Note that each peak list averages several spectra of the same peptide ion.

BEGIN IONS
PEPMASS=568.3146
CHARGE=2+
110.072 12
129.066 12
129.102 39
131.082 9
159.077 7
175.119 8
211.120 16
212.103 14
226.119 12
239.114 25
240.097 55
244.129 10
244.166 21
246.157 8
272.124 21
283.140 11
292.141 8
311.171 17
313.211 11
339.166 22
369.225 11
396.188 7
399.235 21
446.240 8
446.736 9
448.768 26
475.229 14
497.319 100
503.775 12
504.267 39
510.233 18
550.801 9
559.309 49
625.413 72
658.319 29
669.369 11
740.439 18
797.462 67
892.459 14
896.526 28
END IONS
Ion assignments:
ion	m/z
y1-H2O	129.10
a2	212.10
b2	240.10
int. DK	244.13
y2	244.17
int. VGD	272.12
a3	311.17
y5²⁺	313.21
b3	339.17
b4	396.19
y7²⁺	399.24
b8²⁺	446.74
y8²⁺	448.77
y4	497.32
parent-H2O²⁺	559.31
y5	625.41
y6	740.44
y7	797.46
b8	892.46
y8	896.53
Proposed sequence: Q[Gln->pyro-Glu]QVGDKPRPK
Confidence: very high, 99%
Formula: C49H82N16O15 | Order taken from the database: Q1-Q2, P7-R8, P9-K10

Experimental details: Source organism: Escherichia coli. Ion dissociation was performed by HCD.